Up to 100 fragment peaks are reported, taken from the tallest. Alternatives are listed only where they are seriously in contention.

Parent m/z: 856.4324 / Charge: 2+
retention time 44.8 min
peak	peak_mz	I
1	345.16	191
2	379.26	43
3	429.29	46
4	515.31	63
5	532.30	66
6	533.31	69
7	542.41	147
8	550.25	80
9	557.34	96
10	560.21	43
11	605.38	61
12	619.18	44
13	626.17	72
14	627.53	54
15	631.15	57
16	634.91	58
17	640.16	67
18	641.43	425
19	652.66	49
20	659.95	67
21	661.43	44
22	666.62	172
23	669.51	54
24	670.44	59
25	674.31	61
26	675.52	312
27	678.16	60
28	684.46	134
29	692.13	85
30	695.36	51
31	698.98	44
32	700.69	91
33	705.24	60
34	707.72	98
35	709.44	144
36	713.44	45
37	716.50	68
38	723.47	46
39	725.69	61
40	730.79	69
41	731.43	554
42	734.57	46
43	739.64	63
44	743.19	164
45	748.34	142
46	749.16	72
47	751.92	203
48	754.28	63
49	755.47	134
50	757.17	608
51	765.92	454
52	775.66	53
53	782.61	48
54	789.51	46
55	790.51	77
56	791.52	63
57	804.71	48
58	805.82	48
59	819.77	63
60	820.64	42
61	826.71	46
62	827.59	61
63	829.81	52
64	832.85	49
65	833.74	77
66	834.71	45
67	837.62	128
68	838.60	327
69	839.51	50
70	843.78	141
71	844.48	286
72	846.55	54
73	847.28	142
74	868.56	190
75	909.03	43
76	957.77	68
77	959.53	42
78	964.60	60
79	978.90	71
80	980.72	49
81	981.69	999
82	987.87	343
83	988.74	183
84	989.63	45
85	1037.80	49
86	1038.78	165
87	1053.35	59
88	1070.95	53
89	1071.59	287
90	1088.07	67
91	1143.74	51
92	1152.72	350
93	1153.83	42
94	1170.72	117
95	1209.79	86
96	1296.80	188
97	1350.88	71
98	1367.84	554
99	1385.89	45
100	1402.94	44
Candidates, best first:
#1 KGGGEIVNLLGNGSAYY | secure
Modifications: none
Chemical formula: C76H118N20O25
Calculated monoisotopic mass: 1710.8577 Da
Mass error: -4.4 ppm
Share of listed intensity explained: 46%
Bonds covered: 12 of 16
Measured neutral mass: 1710.850 Da
Termini: one end was not made by the enzyme
Peak labels: 345.16 -> y2 | 429.29 -> b5 | 542.41 -> b6 | 641.43 -> b7 | 674.31 -> y6 | 684.46 -> b15(2+) | 713.44 -> y7-H2O | 731.43 -> y7 | 755.47 -> b8 | 765.92 -> b16(2+) | 844.48 -> y8 | 847.28 -> precursor-H2O(2+) | 868.56 -> b9 | 964.60 -> b10-NH3 | 981.69 -> b10 | 1038.78 -> b11 | 1071.59 -> y10 | 1152.72 -> b12 | 1153.83 -> b12+i | 1170.72 -> y11 | 1209.79 -> b13 | 1296.80 -> b14 | 1350.88 -> b15-NH3 | 1367.84 -> b15

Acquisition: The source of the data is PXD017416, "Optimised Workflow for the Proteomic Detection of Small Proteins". organism=Bacillus subtilis subsp. subtilis str. 168. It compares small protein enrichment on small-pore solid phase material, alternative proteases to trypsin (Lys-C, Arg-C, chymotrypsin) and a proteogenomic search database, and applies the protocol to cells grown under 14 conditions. The sample: strain: 168 trp+; material: cells (intracellular proteins); extract: Arg-C digest; method: LTQ Orbitrap Elite, CID. Proteins were digested with trypsin. The experiment used CID for fragmentation. Low-resolution MS/MS; allow 0.5 m/z on fragment masses.